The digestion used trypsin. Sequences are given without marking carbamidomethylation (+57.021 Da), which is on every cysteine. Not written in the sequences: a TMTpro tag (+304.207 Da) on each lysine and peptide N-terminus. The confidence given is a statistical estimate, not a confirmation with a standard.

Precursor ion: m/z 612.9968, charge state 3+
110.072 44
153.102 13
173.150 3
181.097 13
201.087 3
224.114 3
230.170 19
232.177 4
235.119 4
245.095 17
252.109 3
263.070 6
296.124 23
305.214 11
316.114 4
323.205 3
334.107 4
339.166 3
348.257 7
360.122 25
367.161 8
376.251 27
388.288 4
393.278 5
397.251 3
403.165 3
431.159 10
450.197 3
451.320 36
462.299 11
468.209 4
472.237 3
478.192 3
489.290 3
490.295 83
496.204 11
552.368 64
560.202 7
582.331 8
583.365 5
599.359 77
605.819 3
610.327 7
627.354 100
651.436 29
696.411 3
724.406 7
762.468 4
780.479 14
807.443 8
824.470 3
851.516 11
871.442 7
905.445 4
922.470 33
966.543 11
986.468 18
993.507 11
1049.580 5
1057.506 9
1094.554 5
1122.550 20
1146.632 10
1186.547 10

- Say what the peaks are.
  627.35 b3+, 490.30 b2+, 599.36 a3+, 552.37 y2+, 110.07 imm. H, 451.32 y1+, 922.47 b6-CH4SO+, 651.44 y3+, 376.25 b1+, 360.12 int(PM[Oxidation]D), 1122.55 b8-CH4SO+, 986.47 b6+, 245.10 int(PM[Oxidation]), 780.48 y4+, 993.51 b7-CH4SO+, 462.30 a2+, 851.52 y5+, 305.21 tag ion, 966.54 y6+, 1146.63 y8-CH4SO+, 431.16 int(PM[Oxidation]DA), 1186.55 b8+, 1057.51 b7+, 807.44 b5-CH4SO+, 610.33 b3-NH3+, 560.20 int(PM[Oxidation]DAE), 724.41 b4+, 871.44 b5+, 348.26 a1+, 263.07 int(M[Oxidation]D), 1049.58 y7-CH4SO+, 762.47 y4-H2O+, 235.12 int(HP), 316.11 int(DAE), 334.11 int(M[Oxidation]DA), 252.11 int(NH), 201.09 int(AE), 224.11 int(NH-CO), 605.82 y8++, 696.41 a4+

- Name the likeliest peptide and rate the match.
  ANHPM[Oxidation]DAEVTK (confidence 99%)